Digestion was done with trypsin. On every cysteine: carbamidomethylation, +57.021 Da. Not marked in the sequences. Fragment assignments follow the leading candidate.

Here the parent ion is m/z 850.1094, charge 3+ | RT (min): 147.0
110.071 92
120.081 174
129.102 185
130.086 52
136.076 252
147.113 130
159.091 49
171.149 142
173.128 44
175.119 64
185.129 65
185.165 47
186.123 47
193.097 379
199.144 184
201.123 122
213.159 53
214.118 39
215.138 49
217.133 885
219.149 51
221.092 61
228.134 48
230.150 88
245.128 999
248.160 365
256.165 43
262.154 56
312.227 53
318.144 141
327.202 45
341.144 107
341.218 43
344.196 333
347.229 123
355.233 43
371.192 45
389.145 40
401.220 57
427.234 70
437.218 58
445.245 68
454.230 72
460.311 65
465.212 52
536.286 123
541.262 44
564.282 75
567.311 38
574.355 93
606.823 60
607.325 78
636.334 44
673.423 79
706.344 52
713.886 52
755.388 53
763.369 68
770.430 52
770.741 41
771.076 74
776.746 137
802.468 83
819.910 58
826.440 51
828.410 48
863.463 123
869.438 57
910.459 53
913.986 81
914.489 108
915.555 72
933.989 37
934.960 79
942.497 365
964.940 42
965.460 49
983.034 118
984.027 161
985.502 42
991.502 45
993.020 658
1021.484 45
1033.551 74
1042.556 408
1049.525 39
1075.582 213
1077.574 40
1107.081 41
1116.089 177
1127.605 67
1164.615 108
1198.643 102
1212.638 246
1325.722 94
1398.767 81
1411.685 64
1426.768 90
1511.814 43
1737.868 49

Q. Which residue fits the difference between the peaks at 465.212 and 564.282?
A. Between the peaks lies a gap of 99.070, matching valine (V), for which the residue mass is 99.068.

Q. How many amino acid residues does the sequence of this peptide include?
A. 23 amino acid residues.

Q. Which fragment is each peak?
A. {"internal-PF": 245.128, "internal-PF-CO": 217.133, "y18++": 993.020, "y19++": 1042.556, "a2+": 193.097, "y2+": 248.160, "y17++": 942.497, "internal-PFV": 344.196, "Y immonium": 136.076, "y10+": 1212.638, "y9+": 1075.582, "y1-H2O+": 129.102, "y20++": 1116.089, "F immonium": 120.081, "b3+": 318.144, "y21+++": 776.746, "y1+": 147.113, "y3+": 347.229, "y15++": 863.463, "a5+": 536.286, "internal-VT": 201.123, "y16++ iso1": 914.489, "y21++": 1164.615, "y11+": 1325.722, "y5+": 574.355, "H immonium": 110.071, "y12+": 1426.768, "y2-H2O+": 230.150, "y7+": 802.468, "y16++": 913.986, "y6+": 673.423, "y10++ iso1": 607.325, "b5+": 564.282, "y19-H2O++": 1033.551, "y8+": 915.555, "internal-PFVT": 445.245, "y4+": 460.311, "b2+": 221.092, "y10++": 606.823, "a4+": 437.218, "internal-LV": 213.159, "y13++": 770.430, "y1-NH3+": 130.086, "b4+": 465.212, "y12++": 713.886, "y14-NH3++": 826.440, "internal-LT": 215.138, "internal-NL": 228.134, "internal-VN-CO": 186.123, "internal-LV-CO": 185.165, "internal-VNL": 327.202, "internal-VT-CO": 173.128, "y20-H2O++": 1107.081, "internal-VN": 214.118, "y17-NH3++": 933.989}

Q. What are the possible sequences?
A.
  GYPFVTGTGELTLHCLEVNLVTK 99%